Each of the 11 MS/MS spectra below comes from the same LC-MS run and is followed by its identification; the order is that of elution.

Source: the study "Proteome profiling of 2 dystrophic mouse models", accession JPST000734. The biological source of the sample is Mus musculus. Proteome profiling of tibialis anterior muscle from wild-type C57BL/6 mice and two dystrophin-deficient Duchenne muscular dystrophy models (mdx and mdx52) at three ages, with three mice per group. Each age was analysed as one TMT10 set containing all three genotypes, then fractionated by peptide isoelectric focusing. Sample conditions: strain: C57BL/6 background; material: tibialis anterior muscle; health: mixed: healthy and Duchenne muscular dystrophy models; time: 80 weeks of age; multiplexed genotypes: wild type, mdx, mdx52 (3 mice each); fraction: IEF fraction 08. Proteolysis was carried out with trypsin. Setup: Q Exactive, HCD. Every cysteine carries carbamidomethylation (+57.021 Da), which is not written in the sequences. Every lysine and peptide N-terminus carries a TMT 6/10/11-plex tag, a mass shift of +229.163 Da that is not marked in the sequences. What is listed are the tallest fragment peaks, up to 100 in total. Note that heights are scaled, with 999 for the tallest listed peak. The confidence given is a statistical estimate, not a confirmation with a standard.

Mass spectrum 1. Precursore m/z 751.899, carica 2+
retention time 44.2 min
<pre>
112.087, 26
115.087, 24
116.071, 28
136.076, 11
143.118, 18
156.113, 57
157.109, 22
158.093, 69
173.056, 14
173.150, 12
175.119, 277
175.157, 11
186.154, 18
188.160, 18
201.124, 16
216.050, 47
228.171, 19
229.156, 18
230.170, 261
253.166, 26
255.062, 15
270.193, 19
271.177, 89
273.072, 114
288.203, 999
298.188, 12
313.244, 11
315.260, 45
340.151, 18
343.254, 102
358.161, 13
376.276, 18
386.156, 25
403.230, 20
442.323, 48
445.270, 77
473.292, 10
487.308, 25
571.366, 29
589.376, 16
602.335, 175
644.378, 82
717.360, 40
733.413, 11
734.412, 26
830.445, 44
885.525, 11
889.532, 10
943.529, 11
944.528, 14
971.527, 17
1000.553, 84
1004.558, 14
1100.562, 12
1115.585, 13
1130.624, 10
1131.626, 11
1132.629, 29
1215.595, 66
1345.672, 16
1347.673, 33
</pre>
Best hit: HVNDLYEDLR
Probability: 0.90
Lower-ranked matches: none in contention
Peak identities: 112.09: immonium R-NH3; 136.08: immonium Y; 157.11: y1-H2O; 158.09: y1-NH3; 175.12: y1; 230.17: tag ion; 270.19: y2-H2O; 271.18: y2-NH3; 288.20: y2; 340.15: internal EDL-H2O; 358.16: internal EDL; 403.23: y3; 971.53: b6; 1100.56: b7; 1215.60: b8

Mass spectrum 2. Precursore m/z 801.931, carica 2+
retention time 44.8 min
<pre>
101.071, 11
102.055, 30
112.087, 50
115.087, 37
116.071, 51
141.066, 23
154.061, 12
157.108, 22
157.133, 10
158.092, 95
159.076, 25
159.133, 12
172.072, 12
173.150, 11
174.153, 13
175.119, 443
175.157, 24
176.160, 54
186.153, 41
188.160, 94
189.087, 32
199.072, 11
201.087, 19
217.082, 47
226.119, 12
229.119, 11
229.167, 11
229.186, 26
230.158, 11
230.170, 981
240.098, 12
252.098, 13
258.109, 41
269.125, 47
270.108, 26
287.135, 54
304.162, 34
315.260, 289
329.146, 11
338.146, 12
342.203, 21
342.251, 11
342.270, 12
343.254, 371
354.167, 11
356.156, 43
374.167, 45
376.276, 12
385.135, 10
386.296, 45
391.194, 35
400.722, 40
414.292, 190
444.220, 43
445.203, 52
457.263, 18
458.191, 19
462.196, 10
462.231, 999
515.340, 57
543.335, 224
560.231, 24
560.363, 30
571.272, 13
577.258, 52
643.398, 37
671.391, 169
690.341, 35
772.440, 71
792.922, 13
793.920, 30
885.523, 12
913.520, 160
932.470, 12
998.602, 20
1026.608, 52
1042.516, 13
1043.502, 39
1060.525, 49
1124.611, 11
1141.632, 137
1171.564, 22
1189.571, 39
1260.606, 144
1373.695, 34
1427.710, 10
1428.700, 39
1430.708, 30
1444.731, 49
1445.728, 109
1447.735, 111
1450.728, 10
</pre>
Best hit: IAEQELLDASER
Probability: 0.99
Lower-ranked matches: none in contention
Peak identities: 101.07: immonium Q; 102.06: immonium E; 112.09: immonium R-NH3; 141.07: internal AS-H2O; 157.11: y1-H2O; 158.09: y1-NH3; 159.08: internal AS; 175.12: y1; 189.09: internal SE-CO; 199.07: internal SE-H2O; 201.09: internal AE; 217.08: internal SE; 229.12: internal LD; 230.17: tag ion; 240.10: internal EQ-H2O; 258.11: internal EQ; 287.14: y2-NH3; 304.16: y2; 315.26: a1; 329.15: internal AEQ; 342.20: internal LLD; 343.25: b1; 374.17: y3-NH3; 386.30: a2; 391.19: y3; 414.29: b2; 444.22: y4-H2O; 445.20: y4-NH3; 458.19: internal AEQE; 462.23: y4; 515.34: a3; 543.34: b3; 560.23: y5-NH3; 577.26: y5; 643.40: a4; 671.39: b4; 690.34: y6; 792.92: p-H2O++; 885.52: a6; 913.52: b6; 932.47: y8; 998.60: a7; 1026.61: b7; 1042.52: y9-H2O; 1043.50: y9-NH3; 1060.53: y9; 1124.61: b8-NH3; 1141.63: b8; 1171.56: y10-H2O; 1189.57: y10; 1260.61: y11

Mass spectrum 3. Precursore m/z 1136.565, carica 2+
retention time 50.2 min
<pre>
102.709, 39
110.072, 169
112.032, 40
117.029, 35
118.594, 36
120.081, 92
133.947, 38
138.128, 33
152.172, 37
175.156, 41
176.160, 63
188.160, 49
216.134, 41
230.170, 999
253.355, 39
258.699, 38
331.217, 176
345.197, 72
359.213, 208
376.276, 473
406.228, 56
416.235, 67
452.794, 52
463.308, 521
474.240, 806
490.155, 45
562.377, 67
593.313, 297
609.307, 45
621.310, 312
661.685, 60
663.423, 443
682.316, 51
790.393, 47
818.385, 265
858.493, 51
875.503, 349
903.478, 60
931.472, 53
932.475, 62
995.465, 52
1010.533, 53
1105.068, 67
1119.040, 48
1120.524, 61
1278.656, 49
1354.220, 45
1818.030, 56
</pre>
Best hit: EDFM(+15.99)NICIEPDTVSK
Probability: 0.99
Lower-ranked matches: none in contention
Peak identities: 120.08: immonium F; 230.17: tag ion; 331.22: a1; 359.21: b1; 376.28: y1; 463.31: y2; 474.24: b2; 562.38: y3; 593.31: a3; 621.31: b3; 663.42: y4; 818.39: b5-CH4SO; 875.50: y6; 931.47: b6-CH4SO; 932.48: b6-CH4SO isotope; 995.47: b6

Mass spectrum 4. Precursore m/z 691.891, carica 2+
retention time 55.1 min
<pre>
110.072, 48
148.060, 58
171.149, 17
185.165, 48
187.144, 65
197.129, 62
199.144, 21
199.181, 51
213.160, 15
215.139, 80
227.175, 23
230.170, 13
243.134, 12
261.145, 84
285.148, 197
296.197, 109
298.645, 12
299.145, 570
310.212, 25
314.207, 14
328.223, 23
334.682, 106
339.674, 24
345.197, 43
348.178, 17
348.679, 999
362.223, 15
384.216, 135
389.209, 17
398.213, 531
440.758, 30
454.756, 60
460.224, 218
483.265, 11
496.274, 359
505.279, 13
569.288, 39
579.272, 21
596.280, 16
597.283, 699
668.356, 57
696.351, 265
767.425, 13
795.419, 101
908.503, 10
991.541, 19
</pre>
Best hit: DDHVVITLLE
Probability: 0.99
Lower-ranked matches: none in contention
Peak identities: 110.07: immonium H; 148.06: y1; 171.15: internal VV-CO; 185.17: internal VI-CO; 187.14: internal IT-CO; 197.13: internal IT-H2O; 199.14: internal VV; 199.18: internal LL-CO; 213.16: internal VI; 215.14: internal IT; 227.18: internal LL; 230.17: tag ion; 243.13: y2-H2O; 261.15: y2; 296.20: internal VIT-H2O; 310.21: internal ITL-H2O; 314.21: internal VIT; 328.22: internal ITL; 345.20: b1; 389.21: b5-H2O++; 398.21: b5++; 454.76: b6++; 460.22: b2; 496.27: b7-H2O++; 505.28: b7++; 569.29: a3; 579.27: b3-H2O; 597.28: b3; 668.36: a4; 696.35: b4; 767.43: a5; 795.42: b5; 908.50: b6; 991.54: b7-H2O

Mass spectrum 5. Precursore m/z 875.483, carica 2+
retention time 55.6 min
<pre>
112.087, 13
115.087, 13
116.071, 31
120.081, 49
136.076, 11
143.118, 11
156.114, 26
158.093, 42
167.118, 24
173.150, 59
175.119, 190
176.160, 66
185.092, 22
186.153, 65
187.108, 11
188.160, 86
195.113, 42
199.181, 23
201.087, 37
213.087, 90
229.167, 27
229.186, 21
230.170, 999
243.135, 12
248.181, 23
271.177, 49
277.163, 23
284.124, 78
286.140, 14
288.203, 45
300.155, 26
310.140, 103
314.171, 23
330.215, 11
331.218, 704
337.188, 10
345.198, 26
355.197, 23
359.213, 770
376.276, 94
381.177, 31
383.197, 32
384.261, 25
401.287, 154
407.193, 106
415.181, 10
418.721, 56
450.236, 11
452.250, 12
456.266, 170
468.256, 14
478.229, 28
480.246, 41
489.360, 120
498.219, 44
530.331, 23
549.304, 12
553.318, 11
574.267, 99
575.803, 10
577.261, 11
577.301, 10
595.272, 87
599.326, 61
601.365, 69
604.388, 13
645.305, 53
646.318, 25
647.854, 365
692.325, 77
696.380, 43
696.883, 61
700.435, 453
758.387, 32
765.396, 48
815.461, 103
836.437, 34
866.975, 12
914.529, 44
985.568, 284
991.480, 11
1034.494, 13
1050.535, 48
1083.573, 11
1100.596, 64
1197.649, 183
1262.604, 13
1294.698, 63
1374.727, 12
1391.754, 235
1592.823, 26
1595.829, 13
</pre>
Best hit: EPPPDAVDVAELLR
Probability: 0.99
Lower-ranked matches: none in contention
Peak identities: 112.09: immonium R-NH3; 158.09: y1-NH3; 167.12: internal PP-CO; 175.12: y1; 185.09: internal PD-CO; 195.11: internal PP; 201.09: internal AE; 213.09: internal PD; 230.17: tag ion; 243.14: internal EL; 271.18: y2-NH3; 284.12: internal PDA; 286.14: internal DAV; 288.20: y2; 300.16: internal VAE; 310.14: internal PPD; 314.17: internal VDV; 331.22: a1; 359.21: b1; 381.18: internal PPDA; 384.26: y3-NH3; 401.29: y3; 407.19: internal PPPD; 415.18: internal DVAE; 456.27: b2; 478.23: internal PPPDA; 480.25: internal PPDAV; 498.22: internal PDAVD; 530.33: y4; 553.32: b3; 577.30: internal PPPDAV; 595.27: internal PPDAVD; 599.33: y11++; 601.37: y5; 647.85: y12++; 696.38: y13++; 696.88: y13++ isotope; 700.44: y6; 765.40: b5; 815.46: y7; 836.44: b6; 866.98: p-NH3++; 914.53: y8; 985.57: y9; 1050.54: b8; 1083.57: y10-NH3; 1100.60: y10; 1197.65: y11; 1294.70: y12; 1374.73: y13-NH3; 1391.75: y13
Probable co-eluting peptide: DNDAIFEIDIK (2+, m/z 875.99): 376.28: y1; 489.36: y2; 574.27: b3; 604.39: y3; 645.31: b4; 758.39: b5; 1034.49: b7; 1262.60: b9

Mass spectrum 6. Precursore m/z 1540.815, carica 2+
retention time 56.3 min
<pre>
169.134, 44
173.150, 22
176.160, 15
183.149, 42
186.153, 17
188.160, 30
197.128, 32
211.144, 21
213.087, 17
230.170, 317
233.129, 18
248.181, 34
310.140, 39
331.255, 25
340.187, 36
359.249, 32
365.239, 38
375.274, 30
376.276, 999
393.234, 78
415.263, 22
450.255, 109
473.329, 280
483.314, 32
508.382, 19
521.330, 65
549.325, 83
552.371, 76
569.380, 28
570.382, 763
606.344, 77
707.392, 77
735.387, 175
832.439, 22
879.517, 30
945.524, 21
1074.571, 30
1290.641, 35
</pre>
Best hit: YGVGEPLESEPVLAVDPYGPPDPPK
Probability: 0.99
Lower-ranked matches: none in contention
Peak identities: 169.13: internal PV-CO; 183.15: internal PL-CO; 197.13: internal PV; 211.14: internal PL; 213.09: internal DP; 230.17: tag ion; 310.14: internal PPD; 340.19: internal EPL; 359.25: y1-NH3; 365.24: a1; 376.28: y1; 393.23: b1; 450.26: b2; 473.33: y2; 521.33: a3; 549.33: b3; 552.37: y3-H2O; 570.38: y3; 606.34: b4; 707.39: a5; 735.39: b5; 832.44: b6; 879.52: y6; 945.52: b7; 1074.57: b8; 1290.64: b10

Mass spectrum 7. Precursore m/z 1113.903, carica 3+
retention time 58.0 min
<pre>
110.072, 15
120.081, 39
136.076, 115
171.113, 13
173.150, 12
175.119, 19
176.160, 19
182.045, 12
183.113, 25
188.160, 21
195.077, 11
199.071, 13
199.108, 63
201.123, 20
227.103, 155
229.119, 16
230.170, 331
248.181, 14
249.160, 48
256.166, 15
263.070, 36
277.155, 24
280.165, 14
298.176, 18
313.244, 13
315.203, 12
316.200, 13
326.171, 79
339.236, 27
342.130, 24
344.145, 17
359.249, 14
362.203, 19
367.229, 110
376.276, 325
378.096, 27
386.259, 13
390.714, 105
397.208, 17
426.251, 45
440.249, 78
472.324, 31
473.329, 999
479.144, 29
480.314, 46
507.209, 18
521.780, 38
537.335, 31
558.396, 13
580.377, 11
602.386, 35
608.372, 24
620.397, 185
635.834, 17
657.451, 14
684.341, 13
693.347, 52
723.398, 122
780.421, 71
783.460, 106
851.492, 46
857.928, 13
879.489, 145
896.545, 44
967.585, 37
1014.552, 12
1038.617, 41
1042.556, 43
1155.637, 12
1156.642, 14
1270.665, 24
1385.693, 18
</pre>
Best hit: HLGADGVYLDDLTDM(+15.99)DPEVAALYFPK
Probability: 0.99
Lower-ranked matches: none in contention
Peak identities: 110.07: immonium H; 120.08: immonium F; 136.08: immonium Y; 171.11: internal LG; 199.11: internal PE-CO; 201.12: internal LD-CO; 227.10: internal PE; 229.12: internal LD; 230.17: tag ion; 249.16: internal YL-CO; 256.17: internal AAL; 263.07: internal DM(+15.99); 277.16: internal YL; 326.17: internal PEV; 339.24: a1; 342.13: internal DPE; 344.15: internal LDD; 359.25: y1-NH3; 362.20: b5++; 367.23: b1; 376.28: y1; 378.10: internal DM(+15.99)D; 390.71: b6++; 397.21: internal PEVA; 440.25: b7++; 473.33: y2; 479.14: internal TDM(+15.99)D; 480.31: b2; 507.21: internal YLDD; 521.78: b8++; 537.34: b3; 580.38: a4; 602.39: y3-H2O; 608.37: b4; 620.40: y3; 635.83: b10++; 684.34: b11-H2O++; 693.35: b11++; 723.40: b5; 780.42: b6; 783.46: y4; 851.49: a7; 857.93: b14++; 879.49: b7; 896.55: y5; 967.59: y6; 1014.55: a8; 1038.62: y7; 1042.56: b8; 1155.64: b9; 1156.64: b9 isotope; 1270.67: b10; 1385.69: b11

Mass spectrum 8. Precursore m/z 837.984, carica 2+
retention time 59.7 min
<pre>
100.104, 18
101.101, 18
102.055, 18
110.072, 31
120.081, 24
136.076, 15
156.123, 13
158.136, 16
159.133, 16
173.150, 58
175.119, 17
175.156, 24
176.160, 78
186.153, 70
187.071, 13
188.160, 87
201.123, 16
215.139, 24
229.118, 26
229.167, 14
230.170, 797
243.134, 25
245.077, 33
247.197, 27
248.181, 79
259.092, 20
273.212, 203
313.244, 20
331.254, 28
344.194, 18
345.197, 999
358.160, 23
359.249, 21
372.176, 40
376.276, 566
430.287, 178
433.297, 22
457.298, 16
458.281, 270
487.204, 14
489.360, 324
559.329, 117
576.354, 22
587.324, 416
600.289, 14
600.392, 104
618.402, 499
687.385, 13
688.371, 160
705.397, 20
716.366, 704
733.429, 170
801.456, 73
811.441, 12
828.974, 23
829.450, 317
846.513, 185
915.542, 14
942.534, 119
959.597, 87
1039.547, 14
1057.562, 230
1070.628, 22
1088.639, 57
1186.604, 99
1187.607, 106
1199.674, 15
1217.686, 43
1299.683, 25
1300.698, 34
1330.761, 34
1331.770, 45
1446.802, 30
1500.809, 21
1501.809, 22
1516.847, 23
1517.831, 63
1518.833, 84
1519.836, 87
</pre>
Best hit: DIEEIIDELK
Probability: 0.99
Lower-ranked matches: none in contention
Peak identities: 102.06: immonium E; 201.12: internal ID-CO; 215.14: internal IE-CO; 229.12: internal ID; 230.17: tag ion; 243.13: internal IE; 245.08: internal DE; 259.09: internal EE; 345.20: b1; 358.16: internal IDE; 359.25: y1-NH3; 372.18: internal IEE; 376.28: y1; 430.29: a2; 458.28: b2; 489.36: y2; 559.33: a3; 587.32: b3; 600.39: y3-H2O; 618.40: y3; 688.37: a4; 716.37: b4; 733.43: y4; 801.46: a5; 811.44: b5-H2O; 828.97: p-H2O++; 829.45: b5; 846.51: y5; 942.53: b6; 959.60: y6; 1039.55: b7-H2O; 1057.56: b7; 1070.63: y7-H2O; 1088.64: y7; 1186.60: b8; 1187.61: b8 isotope; 1199.67: y8-H2O; 1217.69: y8; 1299.68: b9; 1330.76: y9; 1331.77: y9 isotope

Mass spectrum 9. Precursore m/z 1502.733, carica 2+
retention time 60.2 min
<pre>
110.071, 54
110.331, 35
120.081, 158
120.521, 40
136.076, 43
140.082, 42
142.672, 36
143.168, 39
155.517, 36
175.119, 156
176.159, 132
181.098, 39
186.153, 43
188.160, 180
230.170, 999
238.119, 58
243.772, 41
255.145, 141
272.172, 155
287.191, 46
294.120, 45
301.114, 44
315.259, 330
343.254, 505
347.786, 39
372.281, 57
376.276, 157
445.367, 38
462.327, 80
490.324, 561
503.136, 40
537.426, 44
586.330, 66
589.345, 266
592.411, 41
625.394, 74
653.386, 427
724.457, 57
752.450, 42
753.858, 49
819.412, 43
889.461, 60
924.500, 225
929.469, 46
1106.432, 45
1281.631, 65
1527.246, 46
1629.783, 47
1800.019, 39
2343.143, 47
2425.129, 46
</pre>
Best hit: LFYVGDGANDFCPM(+15.99)GLLAGGDVAFPR
Probability: 0.90
Lower-ranked matches: none in contention
Peak identities: 120.08: immonium F; 136.08: immonium Y; 175.12: y1; 230.17: tag ion; 255.15: y2-NH3; 272.17: y2; 301.11: internal AND; 315.26: a1; 343.25: b1; 462.33: a2; 490.32: b2; 589.35: y5; 625.39: a3; 653.39: b3; 724.46: a4; 752.45: b4; 889.46: y9; 924.50: b6; 1281.63: b10

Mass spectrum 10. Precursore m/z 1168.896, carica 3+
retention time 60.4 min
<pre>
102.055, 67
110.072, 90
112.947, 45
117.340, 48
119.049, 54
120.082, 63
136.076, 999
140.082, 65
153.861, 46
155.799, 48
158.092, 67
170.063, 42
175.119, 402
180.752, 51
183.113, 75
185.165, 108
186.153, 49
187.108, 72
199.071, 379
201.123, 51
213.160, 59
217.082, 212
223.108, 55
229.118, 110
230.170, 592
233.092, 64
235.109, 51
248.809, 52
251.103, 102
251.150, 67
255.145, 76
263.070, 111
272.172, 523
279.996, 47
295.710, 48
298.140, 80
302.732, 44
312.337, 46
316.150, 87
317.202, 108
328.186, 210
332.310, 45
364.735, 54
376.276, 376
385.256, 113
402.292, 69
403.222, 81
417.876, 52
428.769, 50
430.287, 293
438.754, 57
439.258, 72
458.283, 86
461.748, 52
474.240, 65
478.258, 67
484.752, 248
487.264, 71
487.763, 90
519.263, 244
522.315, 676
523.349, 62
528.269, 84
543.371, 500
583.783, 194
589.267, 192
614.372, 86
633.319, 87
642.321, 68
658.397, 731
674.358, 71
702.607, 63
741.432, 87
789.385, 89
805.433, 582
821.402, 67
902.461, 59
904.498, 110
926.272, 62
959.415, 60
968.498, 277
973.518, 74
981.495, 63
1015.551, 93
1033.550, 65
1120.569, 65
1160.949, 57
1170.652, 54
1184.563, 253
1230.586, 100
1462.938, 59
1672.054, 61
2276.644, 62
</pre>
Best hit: SLIDM(+15.99)YSEVLDVLSDYDASYNTQDHLPR
Probability: 0.90
Lower-ranked matches: none in contention
Peak identities: 102.06: immonium E; 110.07: immonium H; 136.08: immonium Y; 158.09: y1-NH3; 175.12: y1; 183.11: internal LS-H2O; 185.17: internal VL-CO; 199.07: internal SE-H2O; 201.12: internal LS; 213.16: internal VL; 217.08: internal SE; 223.11: internal YS-CO; 229.12: internal ID; 230.17: tag ion; 233.09: internal YS-H2O; 251.10: internal YS; 251.15: internal HL; 255.15: y2-NH3; 263.07: internal DM(+15.99); 272.17: y2; 298.14: internal SEV-H2O; 316.15: internal SEV; 317.20: b1; 328.19: internal VLD; 385.26: y3; 402.29: a2; 430.29: b2; 522.32: y4; 543.37: b3; 658.40: b4; 741.43: b5-CH4SO; 805.43: b5; 904.50: b6-CH4SO; 968.50: b6; 1120.57: b8-CH4SO; 1184.56: b8; 1230.59: y10

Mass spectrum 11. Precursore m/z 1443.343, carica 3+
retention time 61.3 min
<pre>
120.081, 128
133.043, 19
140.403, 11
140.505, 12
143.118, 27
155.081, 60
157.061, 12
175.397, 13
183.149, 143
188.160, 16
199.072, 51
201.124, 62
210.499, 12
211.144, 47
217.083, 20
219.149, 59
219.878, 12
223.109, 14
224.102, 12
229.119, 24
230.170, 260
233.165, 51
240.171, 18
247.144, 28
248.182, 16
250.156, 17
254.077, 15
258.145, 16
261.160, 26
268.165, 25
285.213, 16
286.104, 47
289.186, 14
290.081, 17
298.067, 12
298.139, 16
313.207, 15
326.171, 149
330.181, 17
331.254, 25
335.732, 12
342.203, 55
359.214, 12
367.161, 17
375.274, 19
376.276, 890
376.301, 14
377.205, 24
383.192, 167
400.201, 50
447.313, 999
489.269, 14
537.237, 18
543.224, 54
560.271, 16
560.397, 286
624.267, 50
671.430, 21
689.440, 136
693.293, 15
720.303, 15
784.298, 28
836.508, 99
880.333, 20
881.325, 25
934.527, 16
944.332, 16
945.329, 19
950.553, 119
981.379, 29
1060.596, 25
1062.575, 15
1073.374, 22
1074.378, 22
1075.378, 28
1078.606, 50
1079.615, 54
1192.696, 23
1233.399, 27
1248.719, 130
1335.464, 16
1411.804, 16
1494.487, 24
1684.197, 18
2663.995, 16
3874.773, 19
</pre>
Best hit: M(+15.99)CSCCECTCGPIDILFVLDSSESIGLQNFEIAK
Probability: 0.99
Lower-ranked matches: none in contention
Peak identities: 120.08: immonium F; 133.04: immonium C(cam); 155.08: internal GP; 183.15: internal PI-CO; 199.07: internal SE-H2O; 201.12: internal SI; 211.14: internal PI; 217.08: internal SE; 219.15: internal FV-CO; 229.12: internal ID; 230.17: tag ion; 233.17: internal LF-CO; 247.14: internal FV; 258.15: internal SIG; 261.16: internal LF; 268.17: internal GPI; 290.08: internal CE; 326.17: internal PID; 342.20: internal IDI; 376.28: y1; 377.21: b1; 383.19: internal GPID; 447.31: y2; 489.27: internal DILF; 537.24: b2; 560.27: b3-CH4SO; 560.40: y3; 624.27: b3; 671.43: y4-H2O; 689.44: y4; 720.30: b4-CH4SO; 784.30: b4; 836.51: y5; 880.33: b5-CH4SO; 944.33: b5; 950.55: y6; 1060.60: y7-H2O; 1073.37: b6; 1074.38: b6 isotope; 1075.38: b6 2nd isotope; 1078.61: y7; 1079.62: y7 isotope; 1233.40: b7; 1248.72: y9; 1494.49: b9